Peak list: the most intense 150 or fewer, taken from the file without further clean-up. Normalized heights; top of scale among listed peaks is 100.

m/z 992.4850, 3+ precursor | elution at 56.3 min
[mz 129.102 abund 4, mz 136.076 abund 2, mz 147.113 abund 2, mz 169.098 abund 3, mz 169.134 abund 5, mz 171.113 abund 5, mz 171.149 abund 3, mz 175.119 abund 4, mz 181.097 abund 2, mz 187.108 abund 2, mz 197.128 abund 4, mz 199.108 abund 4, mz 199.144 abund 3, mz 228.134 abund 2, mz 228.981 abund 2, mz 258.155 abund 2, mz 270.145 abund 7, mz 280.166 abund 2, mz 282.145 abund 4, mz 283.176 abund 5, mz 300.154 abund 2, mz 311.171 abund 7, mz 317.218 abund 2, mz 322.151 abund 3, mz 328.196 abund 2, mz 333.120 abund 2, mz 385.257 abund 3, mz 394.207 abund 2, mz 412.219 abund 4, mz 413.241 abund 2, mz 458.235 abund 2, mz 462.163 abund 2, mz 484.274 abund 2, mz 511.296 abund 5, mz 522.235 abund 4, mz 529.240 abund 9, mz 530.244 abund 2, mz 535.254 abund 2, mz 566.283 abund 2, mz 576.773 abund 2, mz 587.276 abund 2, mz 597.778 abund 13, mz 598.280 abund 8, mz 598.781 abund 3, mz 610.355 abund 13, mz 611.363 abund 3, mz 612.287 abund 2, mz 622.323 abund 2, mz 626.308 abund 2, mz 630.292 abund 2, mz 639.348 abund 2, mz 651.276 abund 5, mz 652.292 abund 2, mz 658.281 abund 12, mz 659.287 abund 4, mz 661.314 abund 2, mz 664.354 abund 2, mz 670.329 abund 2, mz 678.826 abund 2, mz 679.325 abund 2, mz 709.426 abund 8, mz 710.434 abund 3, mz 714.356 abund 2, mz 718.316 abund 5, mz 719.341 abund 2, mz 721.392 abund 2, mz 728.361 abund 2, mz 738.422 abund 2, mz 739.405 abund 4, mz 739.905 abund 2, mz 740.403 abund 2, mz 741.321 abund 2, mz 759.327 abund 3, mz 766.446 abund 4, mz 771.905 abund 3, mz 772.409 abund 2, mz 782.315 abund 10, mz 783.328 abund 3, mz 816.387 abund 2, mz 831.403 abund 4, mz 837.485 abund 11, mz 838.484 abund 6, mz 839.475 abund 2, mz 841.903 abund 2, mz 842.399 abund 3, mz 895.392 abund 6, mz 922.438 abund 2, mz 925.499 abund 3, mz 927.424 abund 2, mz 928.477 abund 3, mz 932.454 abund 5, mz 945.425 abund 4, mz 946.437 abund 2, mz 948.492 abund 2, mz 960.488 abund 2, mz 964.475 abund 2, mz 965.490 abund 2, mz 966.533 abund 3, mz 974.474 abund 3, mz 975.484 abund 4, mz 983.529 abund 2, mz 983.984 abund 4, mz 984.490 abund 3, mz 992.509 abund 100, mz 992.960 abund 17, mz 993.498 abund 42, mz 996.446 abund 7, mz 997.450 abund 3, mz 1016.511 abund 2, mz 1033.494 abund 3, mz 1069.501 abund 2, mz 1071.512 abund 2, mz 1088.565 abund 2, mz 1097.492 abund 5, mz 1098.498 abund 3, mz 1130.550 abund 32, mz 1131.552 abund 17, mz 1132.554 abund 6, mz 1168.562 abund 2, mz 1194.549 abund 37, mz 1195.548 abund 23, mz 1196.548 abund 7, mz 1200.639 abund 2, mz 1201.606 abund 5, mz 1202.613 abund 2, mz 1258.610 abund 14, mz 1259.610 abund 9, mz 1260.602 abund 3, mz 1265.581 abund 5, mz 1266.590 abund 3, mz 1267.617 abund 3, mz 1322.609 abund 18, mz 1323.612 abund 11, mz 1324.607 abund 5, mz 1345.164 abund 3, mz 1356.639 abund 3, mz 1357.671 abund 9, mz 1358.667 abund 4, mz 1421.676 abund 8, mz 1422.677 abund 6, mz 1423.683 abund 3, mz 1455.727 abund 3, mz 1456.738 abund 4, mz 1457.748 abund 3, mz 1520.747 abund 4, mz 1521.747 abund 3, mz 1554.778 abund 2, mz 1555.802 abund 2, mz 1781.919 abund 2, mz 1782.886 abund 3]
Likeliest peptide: VSTPVNW(+31.99)EPGKEVVVGAPTTLMEAEM(+15.99)R
Match confidence: 85%
Elemental formula: C128H207N33O44S2 | Error: -2.8 ppm | Intensity explained: 55% | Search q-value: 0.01 | Order taken from the database: V1-S2, T3-V5, N6-W7, P9-E12, A24-E25
Assignments:
  169.098 b2-H2O
  175.119 y1
  187.108 b2
  228.134 internal VGA
  258.155 y2-CH4SO
  270.145 b3-H2O
  282.145 internal PTT-H2O
  283.176 internal PGK
  300.154 internal PTT
  311.171 internal PVN
  322.151 y2
  412.219 internal TPVN
  413.241 internal PTTL
  458.235 y4-CH4SO
  462.163 internal NW(+31.99)E
  484.274 b5
  522.235 y4
  529.240 internal PVNW(+31.99)
  530.244 internal PVNW(+31.99) 13C
  587.276 y5-CH4SO
  597.778 y10++
  598.280 y10++ 13C
  598.781 y10++ 13C2
  610.355 internal PGKEVV
  611.363 internal PGKEVV 13C
  651.276 y5
  658.281 internal PVNW(+31.99)E
  659.287 internal PVNW(+31.99)E 13C
  678.826 b12++
  679.325 b12++ 13C
  718.316 y6-CH4SO
  728.361 b13++
  782.315 y6
  816.387 b7
  831.403 y7-CH4SO
  895.392 y7
  927.424 b8-H2O
  932.454 y8-CH4SO
  945.425 b8
  996.446 y8
  997.450 y8 13C
  1033.494 y9-CH4SO
  1088.565 b21-H2O++
  1097.492 y9
  1098.498 y9 13C
  1130.550 y10-CH4SO
  1131.552 y10-CH4SO 13C
  1132.554 y10-CH4SO 13C2
  1194.549 y10
  1195.548 y10 13C
  1196.548 y10 13C2
  1258.610 y12-CH4SO
  1259.610 y12-CH4SO 13C
  1260.602 y12-CH4SO 13C2
  1265.581 y11
  1266.590 y11 13C
  1322.609 y12
  1323.612 y12 13C
  1324.607 y12 13C2
  1356.639 b12
  1357.671 y13-CH4SO
  1358.667 y13-CH4SO 13C
  1421.676 y13
  1422.677 y13 13C
  1423.683 y13 13C2
  1455.727 b13
  1456.738 y14-CH4SO
  1457.748 y14-CH4SO 13C
  1520.747 y14
  1521.747 y14 13C
  1554.778 b14
  1781.919 b17

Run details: Sample details: organism: Metallosphaera javensis; material: whole cells; treatment: none (host monoculture). The protease used was trypsin. Instrument = Orbitrap Exploris 480; fragmentation = HCD.